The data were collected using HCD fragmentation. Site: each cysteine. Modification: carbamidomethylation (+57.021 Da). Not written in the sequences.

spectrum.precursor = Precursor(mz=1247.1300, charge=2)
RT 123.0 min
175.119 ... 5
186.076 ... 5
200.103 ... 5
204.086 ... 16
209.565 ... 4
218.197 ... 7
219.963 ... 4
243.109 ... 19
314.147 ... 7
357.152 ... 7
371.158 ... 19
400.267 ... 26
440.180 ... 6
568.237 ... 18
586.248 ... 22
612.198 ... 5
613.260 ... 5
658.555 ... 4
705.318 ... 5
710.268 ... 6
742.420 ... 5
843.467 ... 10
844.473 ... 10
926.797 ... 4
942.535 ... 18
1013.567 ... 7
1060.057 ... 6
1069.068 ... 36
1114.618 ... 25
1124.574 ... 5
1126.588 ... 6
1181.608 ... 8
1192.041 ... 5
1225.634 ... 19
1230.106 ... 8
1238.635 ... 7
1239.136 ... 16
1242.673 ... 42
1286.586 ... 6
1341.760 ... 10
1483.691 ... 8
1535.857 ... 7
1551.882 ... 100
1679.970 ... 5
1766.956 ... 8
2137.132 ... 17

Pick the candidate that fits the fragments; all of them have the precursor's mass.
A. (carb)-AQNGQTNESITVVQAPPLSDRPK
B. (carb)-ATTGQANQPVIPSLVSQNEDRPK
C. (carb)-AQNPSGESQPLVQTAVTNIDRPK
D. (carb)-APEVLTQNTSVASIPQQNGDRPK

(carb)-AQNPSGESQPLVQTAVTNIDRPK, listed as C. Count of matched b and y ions: 6 for A, 2 for B, 14 for C and 1 for D.

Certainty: good
Ions assigned:
* 243.11 = b2
* 357.15 = b3
* 371.16 = int(PSGE)
* 400.27 = y3
* 586.25 = int(PSGESQ)
* 710.27 = b7-NH3
* 742.42 = y6
* 843.47 = y7
* 844.47 = y7 13C
* 942.54 = y8
* 1013.57 = y9
* 1060.06 = y20-H2O++
* 1069.07 = y20++
* 1114.62 = y10
* 1181.61 = y22-NH3++
* 1225.63 = y11-NH3
* 1238.64 = parent-NH3++
* 1239.14 = parent-NH3++ 13C
* 1242.67 = y11
* 1341.76 = y12
* 1551.88 = y14
* 1766.96 = y16
* 2137.13 = y20